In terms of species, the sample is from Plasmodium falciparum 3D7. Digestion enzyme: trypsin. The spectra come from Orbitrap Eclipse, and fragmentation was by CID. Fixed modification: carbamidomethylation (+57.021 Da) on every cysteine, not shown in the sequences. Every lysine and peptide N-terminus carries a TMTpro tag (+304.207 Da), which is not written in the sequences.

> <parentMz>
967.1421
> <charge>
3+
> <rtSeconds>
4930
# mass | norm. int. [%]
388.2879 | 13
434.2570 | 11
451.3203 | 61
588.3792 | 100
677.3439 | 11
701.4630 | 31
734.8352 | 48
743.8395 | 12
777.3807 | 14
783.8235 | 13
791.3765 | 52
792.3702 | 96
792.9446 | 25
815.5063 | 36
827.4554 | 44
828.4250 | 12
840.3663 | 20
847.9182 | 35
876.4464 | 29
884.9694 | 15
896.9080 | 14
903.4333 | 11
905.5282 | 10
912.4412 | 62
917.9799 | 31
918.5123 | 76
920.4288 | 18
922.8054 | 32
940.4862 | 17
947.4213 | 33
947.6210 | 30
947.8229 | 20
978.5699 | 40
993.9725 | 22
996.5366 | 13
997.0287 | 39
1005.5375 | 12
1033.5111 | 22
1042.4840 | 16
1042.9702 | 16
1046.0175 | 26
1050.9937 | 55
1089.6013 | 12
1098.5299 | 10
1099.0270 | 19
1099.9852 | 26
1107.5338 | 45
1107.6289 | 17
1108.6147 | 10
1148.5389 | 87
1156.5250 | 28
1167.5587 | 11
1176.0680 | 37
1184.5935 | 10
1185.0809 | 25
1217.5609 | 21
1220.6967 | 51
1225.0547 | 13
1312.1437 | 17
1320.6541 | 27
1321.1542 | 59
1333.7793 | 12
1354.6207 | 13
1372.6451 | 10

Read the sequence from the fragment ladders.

Precursor neutral mass is 2898.404 Da (m/z 967.1421, charge state 3+).

The y series is read from the C-terminus and starts from water plus a proton (19.018):
y1 451.3203: +432.3025 = K(+304.21)
y2 588.3792: +137.0589 = H
y3 701.4630: +113.0838 = L/I
y4 815.5063: +114.0433 = N
y5 978.5699: +163.0636 = Y
y7 1220.6967: +242.1268 = tentatively E + L/I, order unknown
y8 1333.7793: +113.0826 = L/I
Between the last y ion and the whole peptide (MH+): 1565.63 = a gap, not read here

From a start of one proton (1.007), the b ions read from the N-terminal end:
b1 434.2570: +433.2497 = E with the terminal +304.21
b3 677.3439: +243.0869 = tentatively D + Q, or E + N, or G + W, order unknown
b4 792.3702: +115.0263 = D
b5 920.4288: +128.0586 = Q
b6 1033.5111: +113.0823 = L/I
b7 1148.5389: +115.0278 = D

Between the cleavages of b 1148.5389 and y 1333.7793, by the precursor mass: 418.10 = a gap, not read here

The steps fix E[243.0869 Da]DQLD[418.10 Da]L[242.1268 Da]YNLHK, where a mass stands for residues that they leave open. L = Leu or Ile.

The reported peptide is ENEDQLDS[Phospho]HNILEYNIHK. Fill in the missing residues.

- NE: calculated 243.086, observed 243.0869
- S[Phospho]HN: calculated 418.100, observed 418.10
- LE: calculated 242.127, observed 242.1268
Total: 2898.405 Da calculated, 2898.404 Da from the precursor.

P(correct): 99%
Marked peaks: y1 (451.3203), y2 (588.3792), y3 (701.4630), y4 (815.5063), y5 (978.5699), y7 (1220.6967), y8 (1333.7793), y10 2+ (792.9446), y11 2+ (876.4464), b1 (434.2570), b3 (677.3439), b4 (792.3702), b5 (920.4288), b6 (1033.5111), b7 (1148.5389), b10 2+ (783.8235), b11 2+ (840.3663), b12 2+ (896.9080), b14 2+ (1042.9702), b15 2+ (1099.9852), b16 2+ (1156.5250), b17 2+ (1225.0547), y6-H2O (1089.6013), y11-H3PO4 2+ (827.4554), y12-H3PO4 2+ (884.9694), y14-H3PO4 2+ (1005.5375), y14-NH3 2+ (1046.0175), y16-H2O 2+ (1167.5587), y17-H3PO4 2+ (1184.5935), b8-H3PO4 (1217.5609), b9-H3PO4 (1354.6207), b10-H3PO4 2+ (734.8352), b11-H3PO4 2+ (791.3765), b12-H3PO4 2+ (847.9182), b13-H3PO4 2+ (912.4412), b14-H3PO4 2+ (993.9725), b15-H3PO4 2+ (1050.9937), b16-H3PO4 2+ (1107.5338), b17-H3PO4 2+ (1176.0680)